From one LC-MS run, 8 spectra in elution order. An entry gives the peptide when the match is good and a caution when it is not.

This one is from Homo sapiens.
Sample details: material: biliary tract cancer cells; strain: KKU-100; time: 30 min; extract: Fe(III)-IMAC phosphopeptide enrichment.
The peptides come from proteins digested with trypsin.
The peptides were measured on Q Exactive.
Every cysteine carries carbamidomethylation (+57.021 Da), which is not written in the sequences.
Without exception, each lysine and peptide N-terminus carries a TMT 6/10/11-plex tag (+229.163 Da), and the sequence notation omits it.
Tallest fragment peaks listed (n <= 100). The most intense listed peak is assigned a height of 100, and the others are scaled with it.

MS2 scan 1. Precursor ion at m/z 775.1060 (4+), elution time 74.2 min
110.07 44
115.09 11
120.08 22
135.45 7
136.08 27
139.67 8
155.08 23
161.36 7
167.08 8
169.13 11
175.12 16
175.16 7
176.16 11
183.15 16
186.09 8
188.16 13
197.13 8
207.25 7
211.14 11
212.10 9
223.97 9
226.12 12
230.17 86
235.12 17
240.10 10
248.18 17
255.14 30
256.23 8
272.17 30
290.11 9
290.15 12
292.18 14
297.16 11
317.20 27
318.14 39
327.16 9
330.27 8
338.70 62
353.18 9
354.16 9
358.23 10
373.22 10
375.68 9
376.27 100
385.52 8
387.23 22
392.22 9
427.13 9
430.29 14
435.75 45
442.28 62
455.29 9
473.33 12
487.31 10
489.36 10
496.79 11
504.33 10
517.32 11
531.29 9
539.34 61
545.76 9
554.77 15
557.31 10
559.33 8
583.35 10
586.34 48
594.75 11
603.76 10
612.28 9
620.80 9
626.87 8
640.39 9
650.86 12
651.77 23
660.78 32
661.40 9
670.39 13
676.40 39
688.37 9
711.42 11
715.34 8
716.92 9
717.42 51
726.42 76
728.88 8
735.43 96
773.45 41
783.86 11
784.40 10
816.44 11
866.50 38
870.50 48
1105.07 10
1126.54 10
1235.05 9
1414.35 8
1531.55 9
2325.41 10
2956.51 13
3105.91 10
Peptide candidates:
1. RS(+79.97)QSS(+79.97)S(+79.97)QGDNPLAPGYLPPHYK, probability 30%
2. RS(+79.97)QS(+79.97)S(+79.97)SQGDNPLAPGYLPPHYK, probability 25%
3. RS(+79.97)QS(+79.97)SS(+79.97)QGDNPLAPGYLPPHYK, probability 25%
4. another sequence or form, probability 20%
Peaks accounted for for the first candidate:
| m/z | ion |
|---|---|
| 376.27 | y1 |
| 539.34 | y2 |
| 676.40 | y3 |
| 338.70 | y3(2+) |
| 773.45 | y4 |
| 387.23 | y4(2+) |
| 870.50 | y5 |
| 435.75 | y5(2+) |
| 650.86 | y9(2+) |
| 455.29 | b2-H3PO4 |
| 583.35 | b3-H3PO4 |
| 292.18 | b3-H3PO4(2+) |
| 670.39 | b4-H3PO4 |
| 375.68 | b4-H2O(2+) |
| 226.12 | internal APG |
| 318.14 | internal PGY |
| 110.07 | immonium H |
| 136.08 | immonium Y |
| 230.17 | cleaved tag |

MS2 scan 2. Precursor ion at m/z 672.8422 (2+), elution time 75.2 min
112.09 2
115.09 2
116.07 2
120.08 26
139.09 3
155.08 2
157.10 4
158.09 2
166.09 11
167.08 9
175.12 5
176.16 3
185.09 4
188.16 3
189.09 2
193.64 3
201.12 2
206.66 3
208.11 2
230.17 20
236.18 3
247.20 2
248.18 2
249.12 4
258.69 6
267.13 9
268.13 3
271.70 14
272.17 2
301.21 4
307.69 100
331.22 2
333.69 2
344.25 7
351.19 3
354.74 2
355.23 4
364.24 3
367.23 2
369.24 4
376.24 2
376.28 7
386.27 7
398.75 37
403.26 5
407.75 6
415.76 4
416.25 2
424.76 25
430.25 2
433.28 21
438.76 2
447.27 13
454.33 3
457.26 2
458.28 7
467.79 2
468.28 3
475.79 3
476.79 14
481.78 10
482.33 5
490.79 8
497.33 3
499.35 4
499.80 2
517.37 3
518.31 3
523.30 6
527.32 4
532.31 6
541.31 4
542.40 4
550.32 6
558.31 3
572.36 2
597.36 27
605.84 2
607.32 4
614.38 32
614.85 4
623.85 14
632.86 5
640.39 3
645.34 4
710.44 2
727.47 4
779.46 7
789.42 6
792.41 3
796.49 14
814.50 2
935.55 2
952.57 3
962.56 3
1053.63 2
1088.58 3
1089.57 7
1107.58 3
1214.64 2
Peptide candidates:
1. RIDIS(+79.97)PSTF, probability 90%
2. RIDISPS(+79.97)TF, probability 10%
Cleavage: one end was not made by the enzyme
Order not fixed by the main ion series: S5-S7
Peaks accounted for for the first candidate:
| m/z | ion |
|---|---|
| 166.09 | y1 |
| 267.13 | y2 |
| 386.27 | b1 |
| 499.35 | b2 |
| 614.38 | b3 |
| 727.47 | b4 |
| 364.24 | b4(2+) |
| 249.12 | y2-H2O |
| 482.33 | b2-NH3 |
| 597.36 | b3-NH3 |
| 710.44 | b4-NH3 |
| 355.23 | b4-H2O(2+) |
| 796.49 | b5-H3PO4 |
| 398.75 | b5-H3PO4(2+) |
| 447.27 | b6-H3PO4(2+) |
| 490.79 | b7-H3PO4(2+) |
| 541.31 | b8-H3PO4(2+) |
| 623.85 | prec-H3PO4(2+) |
| 112.09 | immonium R-NH3 |
| 120.08 | immonium F |
| 230.17 | cleaved tag |

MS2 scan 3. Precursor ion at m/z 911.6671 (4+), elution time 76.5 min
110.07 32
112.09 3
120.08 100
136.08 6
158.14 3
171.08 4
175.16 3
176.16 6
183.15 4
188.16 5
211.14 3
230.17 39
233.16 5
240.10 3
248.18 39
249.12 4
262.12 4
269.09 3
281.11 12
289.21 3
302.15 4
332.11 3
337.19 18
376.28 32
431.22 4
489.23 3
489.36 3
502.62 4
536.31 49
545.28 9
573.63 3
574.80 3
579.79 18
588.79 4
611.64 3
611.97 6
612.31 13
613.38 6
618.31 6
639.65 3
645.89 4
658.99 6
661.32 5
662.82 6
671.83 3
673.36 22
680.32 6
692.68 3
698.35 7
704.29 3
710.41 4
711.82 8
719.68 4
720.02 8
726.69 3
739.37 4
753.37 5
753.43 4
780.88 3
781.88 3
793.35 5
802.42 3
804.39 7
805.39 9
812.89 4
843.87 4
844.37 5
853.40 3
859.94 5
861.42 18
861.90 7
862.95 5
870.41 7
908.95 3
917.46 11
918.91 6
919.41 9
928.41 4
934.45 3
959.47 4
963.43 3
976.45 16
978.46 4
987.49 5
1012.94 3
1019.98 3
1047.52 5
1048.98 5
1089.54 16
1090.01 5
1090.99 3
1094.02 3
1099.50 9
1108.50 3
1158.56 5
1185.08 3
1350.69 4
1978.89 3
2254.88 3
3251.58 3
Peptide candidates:
1. SSEGSQQRS(+79.97)PSYTNDSTATFIIDGMHCK selected as M+1, probability 65%
2. SSEGSQQRSPSYTN(+0.98)DS(+79.97)TATFIIDGMHCK, probability 15%
3. another sequence or form, probability 20%
Peaks accounted for for the first candidate:
| m/z | ion |
|---|---|
| 376.28 | y1 |
| 536.31 | y2 |
| 673.36 | y3 |
| 337.19 | y3(2+) |
| 861.42 | y5 |
| 431.22 | y5(2+) |
| 976.45 | y6 |
| 805.39 | b6 |
| 1089.54 | b8 |
| 545.28 | b8(2+) |
| 1158.56 | b9-H3PO4 |
| 579.79 | b9-H3PO4(2+) |
| 671.83 | b11-H3PO4(2+) |
| 711.82 | b11-H2O(2+) |
| 753.37 | b12-H3PO4(2+) |
| 793.35 | b12-H2O(2+) |
| 843.87 | b13-H2O(2+) |
| 289.21 | a1 |
| 249.12 | internal TF |
| 110.07 | immonium H |
| 112.09 | immonium R-NH3 |
| 120.08 | immonium F |
| 136.08 | immonium Y |
| 230.17 | cleaved tag |
| 844.37 | b13-H2O(2+) iso1 |

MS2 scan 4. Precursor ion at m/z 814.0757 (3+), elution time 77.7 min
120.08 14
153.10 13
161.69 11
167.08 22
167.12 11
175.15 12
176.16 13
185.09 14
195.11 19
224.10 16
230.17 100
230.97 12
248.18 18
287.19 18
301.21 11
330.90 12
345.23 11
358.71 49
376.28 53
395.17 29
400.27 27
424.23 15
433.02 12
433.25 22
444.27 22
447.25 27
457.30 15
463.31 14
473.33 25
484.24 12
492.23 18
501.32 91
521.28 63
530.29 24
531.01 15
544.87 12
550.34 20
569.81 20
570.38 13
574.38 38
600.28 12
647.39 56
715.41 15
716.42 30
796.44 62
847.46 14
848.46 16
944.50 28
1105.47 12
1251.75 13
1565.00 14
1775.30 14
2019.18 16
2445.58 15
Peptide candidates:
1. GIGLGNYHPATENPGT(+79.97)SSK selected as M+2, probability 70%
2. GIGLGNYHPAT(+79.97)ENPGTSSK selected as M+2, probability 20%
Peaks accounted for for the first candidate:
| m/z | ion |
|---|---|
| 376.28 | y1 |
| 463.31 | y2 |
| 550.34 | y3 |
| 287.19 | b1 |
| 400.27 | b2 |
| 457.30 | b3 |
| 570.38 | b4 |
| 521.28 | b8(2+) |
| 569.81 | b9(2+) |
| 230.17 | cleaved tag |

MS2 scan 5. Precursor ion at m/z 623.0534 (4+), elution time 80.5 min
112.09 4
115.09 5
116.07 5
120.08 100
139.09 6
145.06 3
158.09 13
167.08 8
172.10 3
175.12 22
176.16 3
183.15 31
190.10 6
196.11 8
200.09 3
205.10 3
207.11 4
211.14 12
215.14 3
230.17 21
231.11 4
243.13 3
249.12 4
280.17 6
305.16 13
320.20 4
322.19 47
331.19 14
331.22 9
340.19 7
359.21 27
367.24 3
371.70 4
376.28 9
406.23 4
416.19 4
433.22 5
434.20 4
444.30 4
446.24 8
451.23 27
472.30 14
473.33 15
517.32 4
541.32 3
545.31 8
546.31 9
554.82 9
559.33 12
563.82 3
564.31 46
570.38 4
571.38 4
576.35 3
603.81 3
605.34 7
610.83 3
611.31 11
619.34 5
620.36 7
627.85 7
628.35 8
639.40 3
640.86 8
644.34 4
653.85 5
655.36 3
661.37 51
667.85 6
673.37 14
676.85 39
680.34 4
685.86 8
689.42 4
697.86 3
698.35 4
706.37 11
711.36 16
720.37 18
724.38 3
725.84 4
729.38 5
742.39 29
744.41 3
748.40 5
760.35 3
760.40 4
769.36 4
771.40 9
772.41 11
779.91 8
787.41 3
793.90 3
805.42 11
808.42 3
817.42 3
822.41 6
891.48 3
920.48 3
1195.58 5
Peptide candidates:
1. ELSNSPLREN(+0.98)S(+79.97)FGSPLEFR, probability 90%
Order not fixed by the main ion series: P6-R8
Peaks accounted for:
| m/z | ion |
|---|---|
| 175.12 | y1 |
| 322.19 | y2 |
| 451.23 | y3 |
| 564.31 | y4 |
| 661.37 | y5 |
| 331.19 | y5(2+) |
| 748.40 | y6 |
| 805.42 | y7 |
| 359.21 | b1 |
| 472.30 | b2 |
| 559.33 | b3 |
| 673.37 | b4 |
| 760.40 | b5 |
| 563.82 | b8(2+) |
| 628.35 | b9(2+) |
| 685.86 | b10(2+) |
| 769.36 | b11(2+) |
| 158.09 | y1-NH3 |
| 305.16 | y2-NH3 |
| 433.22 | y3-H2O |
| 434.20 | y3-NH3 |
| 644.34 | y5-NH3 |
| 787.41 | y7-H2O |
| 541.32 | b3-H2O |
| 655.36 | b4-H2O |
| 742.39 | b5-H2O |
| 554.82 | b8-H2O(2+) |
| 619.34 | b9-H2O(2+) |
| 676.85 | b10-H2O(2+) |
| 720.37 | b11-H3PO4(2+) |
| 760.35 | b11-H2O(2+) |
| 793.90 | b12-H3PO4(2+) |
| 822.41 | b13-H3PO4(2+) |
| 331.22 | a1 |
| 444.30 | a2 |
| 145.06 | internal GS |
| 183.15 | internal PL-CO |
| 205.10 | internal FG |
| 211.14 | internal PL |
| 215.14 | internal LE-CO |
| 243.13 | internal LE |
| 340.19 | internal PLE |
| 367.24 | internal PLR |
| 611.31 | internal PLREN(+0.98) |
| 112.09 | immonium R-NH3 |
| 120.08 | immonium F |
| 230.17 | cleaved tag |

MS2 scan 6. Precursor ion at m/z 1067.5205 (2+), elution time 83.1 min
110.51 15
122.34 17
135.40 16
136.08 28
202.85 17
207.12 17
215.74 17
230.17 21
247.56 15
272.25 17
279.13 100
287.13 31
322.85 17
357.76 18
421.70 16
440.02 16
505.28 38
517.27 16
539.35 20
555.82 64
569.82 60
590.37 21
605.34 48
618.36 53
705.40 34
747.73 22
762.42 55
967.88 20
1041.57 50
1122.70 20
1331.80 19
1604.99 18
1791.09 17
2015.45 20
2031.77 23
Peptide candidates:
1. TSSISGPLS(+79.97)PAYTGQVPY, probability 90%
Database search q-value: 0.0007
Cleavage: one end was not made by the enzyme
Order not fixed by the main ion series: T1-S3, P7-V16, P17-Y18
Peaks accounted for:
| m/z | ion |
|---|---|
| 279.13 | y2 |
| 505.28 | b3 |
| 618.36 | b4 |
| 705.40 | b5 |
| 762.42 | b6 |
| 1041.57 | b9-H3PO4 |
| 590.37 | a4 |
| 287.13 | internal TGQ |
| 136.08 | immonium Y |
| 230.17 | cleaved tag |

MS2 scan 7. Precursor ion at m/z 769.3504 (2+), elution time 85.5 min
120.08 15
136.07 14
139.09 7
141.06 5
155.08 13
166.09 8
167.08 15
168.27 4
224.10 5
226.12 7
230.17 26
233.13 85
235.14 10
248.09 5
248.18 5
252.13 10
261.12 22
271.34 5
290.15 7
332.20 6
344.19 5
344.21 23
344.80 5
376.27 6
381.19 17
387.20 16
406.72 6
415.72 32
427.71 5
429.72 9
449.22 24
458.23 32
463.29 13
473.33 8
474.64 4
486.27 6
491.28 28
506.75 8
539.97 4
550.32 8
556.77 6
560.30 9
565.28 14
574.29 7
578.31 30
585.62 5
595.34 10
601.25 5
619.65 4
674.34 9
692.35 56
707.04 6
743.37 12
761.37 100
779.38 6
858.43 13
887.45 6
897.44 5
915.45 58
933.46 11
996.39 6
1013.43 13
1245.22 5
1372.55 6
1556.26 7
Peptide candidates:
1. NFSNS(+79.97)PGPYVF, probability 99%
Cleavage: one end was not made by the enzyme
Order not fixed by the main ion series: S5-G7, P8-V10
Peaks accounted for:
| m/z | ion |
|---|---|
| 166.09 | y1 |
| 344.21 | b1 |
| 491.28 | b2 |
| 578.31 | b3 |
| 692.35 | b4 |
| 1013.43 | b7 |
| 560.30 | b3-H2O |
| 674.34 | b4-H2O |
| 761.37 | b5-H3PO4 |
| 858.43 | b6-H3PO4 |
| 915.45 | b7-H3PO4 |
| 463.29 | a2 |
| 550.32 | a3 |
| 155.08 | internal PG |
| 233.13 | internal PY-CO |
| 252.13 | internal PGP |
| 261.12 | internal PY |
| 120.08 | immonium F |
| 136.07 | immonium Y |
| 230.17 | cleaved tag |

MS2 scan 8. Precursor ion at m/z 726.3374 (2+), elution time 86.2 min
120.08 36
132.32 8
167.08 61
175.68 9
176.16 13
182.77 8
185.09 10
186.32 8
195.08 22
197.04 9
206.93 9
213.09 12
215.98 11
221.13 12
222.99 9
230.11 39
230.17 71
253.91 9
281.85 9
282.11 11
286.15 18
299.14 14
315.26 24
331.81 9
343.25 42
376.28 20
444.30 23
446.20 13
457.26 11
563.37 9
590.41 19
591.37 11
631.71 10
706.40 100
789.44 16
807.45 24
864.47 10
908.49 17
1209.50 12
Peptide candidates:
1. LTFDTTFS(+79.97)PN, probability 99%
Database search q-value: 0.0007
Cleavage: one end was not made by the enzyme
Order not fixed by the main ion series: F7-S8, P9-N10
Peaks accounted for:
| m/z | ion |
|---|---|
| 230.11 | y2 |
| 343.25 | b1 |
| 444.30 | b2 |
| 591.37 | b3 |
| 706.40 | b4 |
| 807.45 | b5 |
| 908.49 | b6 |
| 213.09 | y2-NH3 |
| 299.14 | y3-H3PO4 |
| 446.20 | y4-H3PO4 |
| 789.44 | b5-H2O |
| 315.26 | a1 |
| 563.37 | a3 |
| 120.08 | immonium F |
| 230.17 | cleaved tag |